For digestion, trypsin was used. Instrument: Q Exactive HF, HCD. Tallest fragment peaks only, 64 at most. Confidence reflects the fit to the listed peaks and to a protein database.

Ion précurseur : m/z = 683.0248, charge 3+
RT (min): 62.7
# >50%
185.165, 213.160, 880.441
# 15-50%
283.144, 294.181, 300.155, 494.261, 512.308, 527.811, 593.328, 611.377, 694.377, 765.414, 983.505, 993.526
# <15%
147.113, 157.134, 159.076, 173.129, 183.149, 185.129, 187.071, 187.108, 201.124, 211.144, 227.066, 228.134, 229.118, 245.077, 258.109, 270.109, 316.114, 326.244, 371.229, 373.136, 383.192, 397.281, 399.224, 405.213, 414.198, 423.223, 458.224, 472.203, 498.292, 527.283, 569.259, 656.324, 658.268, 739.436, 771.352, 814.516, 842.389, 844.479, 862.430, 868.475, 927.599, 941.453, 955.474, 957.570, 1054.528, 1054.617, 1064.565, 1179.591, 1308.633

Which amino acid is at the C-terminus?
Lysine, K.

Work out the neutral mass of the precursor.
The neutral mass is 2046.053 Da, from (m/z − 1.00728) × 3.

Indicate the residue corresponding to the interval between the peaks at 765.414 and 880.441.
For a gap of 115.027, the match is aspartate (D), with residue mass 115.027.

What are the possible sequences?
LVLADVQEDALDATVAEFK (near certain)

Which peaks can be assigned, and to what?
147.113,y1
294.181,y2
423.223,y3
494.261,y4
593.328,y5
694.377,y6
765.414,y7
880.441,y8
993.526,y9
1064.565,y10
1179.591,y11
1308.633,y12
213.160,b2
326.244,b3
397.281,b4
512.308,b5
611.377,b6
739.436,b7
868.475,b8
983.505,b9
405.213,y3-18
862.430,y8-18
185.165,a2
157.134,internal-LA-28
159.076,internal-AD-28
173.129,internal-TV-28
185.129,internal-LA
187.071,internal-AD
201.124,internal-TV
227.066,internal-ED-18
228.134,internal-VQ
229.118,internal-LD
245.077,internal-ED
258.109,internal-QE
300.155,internal-LAD
316.114,internal-EDA
373.136,internal-QED
399.224,internal-VLAD
414.198,internal-ADVQ
472.203,internal-DVQE

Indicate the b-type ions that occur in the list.
b2, b3, b4, b5, b6, b7, b8 and b9.

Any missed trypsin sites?
No, none.

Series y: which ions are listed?
y1, y2, y3, y4, y5, y6, y7, y8, y9, y10, y11 and y12.

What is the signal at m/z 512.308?
The ion b5 accounts for m/z 512.308: the first 5 residues (LVLAD), charge 1+.